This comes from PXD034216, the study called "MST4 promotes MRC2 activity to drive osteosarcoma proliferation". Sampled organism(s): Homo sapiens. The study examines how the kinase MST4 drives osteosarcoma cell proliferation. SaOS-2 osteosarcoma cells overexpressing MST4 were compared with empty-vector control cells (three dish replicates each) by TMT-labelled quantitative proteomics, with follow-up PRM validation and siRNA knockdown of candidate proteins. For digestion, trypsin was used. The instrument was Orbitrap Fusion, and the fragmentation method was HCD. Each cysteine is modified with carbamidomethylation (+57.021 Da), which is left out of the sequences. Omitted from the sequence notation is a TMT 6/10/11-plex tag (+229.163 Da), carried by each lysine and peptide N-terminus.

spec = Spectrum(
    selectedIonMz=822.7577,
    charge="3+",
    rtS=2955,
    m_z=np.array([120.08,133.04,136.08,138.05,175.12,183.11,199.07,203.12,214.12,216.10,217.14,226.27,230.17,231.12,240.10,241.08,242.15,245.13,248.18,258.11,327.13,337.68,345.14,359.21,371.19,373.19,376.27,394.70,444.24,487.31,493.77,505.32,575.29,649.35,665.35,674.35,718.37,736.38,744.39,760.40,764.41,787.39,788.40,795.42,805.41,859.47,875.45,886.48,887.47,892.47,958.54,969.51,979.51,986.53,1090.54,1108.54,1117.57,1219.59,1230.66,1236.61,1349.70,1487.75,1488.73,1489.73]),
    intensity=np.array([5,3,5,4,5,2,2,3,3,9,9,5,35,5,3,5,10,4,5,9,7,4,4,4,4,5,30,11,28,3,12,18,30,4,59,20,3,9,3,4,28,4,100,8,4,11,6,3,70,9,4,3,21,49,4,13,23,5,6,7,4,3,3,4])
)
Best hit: ETDVNVVMLQESQVCEK [high, 99%]
Monoisotopic mass: 2465.2548 Da | Cleavages seen: 15 of 16 | Protein: Nuclear envelope integral membrane protein 1 (NEMP1, O14524) | Protein's organism: Homo sapiens | Peptide ends: one end was not made by the enzyme
Fragment matches: 788.40: b5 | 887.47: b6 | 665.35: y3 | 986.53: b7 | 230.17: tag ion | 575.29: b3 | 376.27: y1 | 764.41: y4 | 1117.57: b8 | 979.51: y6 | 674.35: b4 | 505.32: y2 | 1108.54: y7 | 859.47: a6 | 242.15: internal LQ | 892.47: y5 | 217.14: internal ML-CO | 216.10: internal SQ | 258.11: internal QE | 1236.61: y8 | 327.13: internal QES-H2O | 875.45: y5-NH3 | 1230.66: b9 | 231.12: internal VM | 1219.59: y8-NH3 | 373.19: internal MLQ | 245.13: internal ML | 371.19: internal LQE | 958.54: a7 | 1090.54: y7-H2O | 359.21: b1 | 345.14: internal QES | 133.04: immonium C(cam) | 240.10: internal QE-H2O | 1487.75: b11 | 487.31: y2-H2O | 203.12: internal VM-CO | 969.51: b7-NH3 | 214.12: internal VN